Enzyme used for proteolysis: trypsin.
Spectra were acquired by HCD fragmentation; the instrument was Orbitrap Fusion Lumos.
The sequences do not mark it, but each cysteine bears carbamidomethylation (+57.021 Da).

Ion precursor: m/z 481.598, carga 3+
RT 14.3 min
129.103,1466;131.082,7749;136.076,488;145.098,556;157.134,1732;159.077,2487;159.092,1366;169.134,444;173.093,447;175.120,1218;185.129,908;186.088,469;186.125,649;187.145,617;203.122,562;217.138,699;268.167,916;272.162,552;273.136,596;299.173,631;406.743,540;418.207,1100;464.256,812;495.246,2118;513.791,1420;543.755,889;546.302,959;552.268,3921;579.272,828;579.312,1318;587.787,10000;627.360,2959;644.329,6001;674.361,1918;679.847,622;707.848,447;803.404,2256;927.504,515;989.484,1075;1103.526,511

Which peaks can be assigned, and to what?
627.360 (y5) | 513.791 (y9++) | 579.312 (y10++) | 175.120 (y1) | 268.167 (b3-H2O) | 464.256 (y8++) | 145.098 (a2) | 406.743 (y7++) | 927.504 (y8) | 173.093 (b2)

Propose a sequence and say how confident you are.
ATIMVDGKPQQVR
Confidence: 0.99
Likely also present: SAIANWEQKNER (3+), giving 159.077 (b2) | 272.162 (b3) | 418.207 (y3) | 546.302 (y4) | 674.361 (y5) | 803.404 (y6) | 989.484 (y7) | 1103.526 (y8)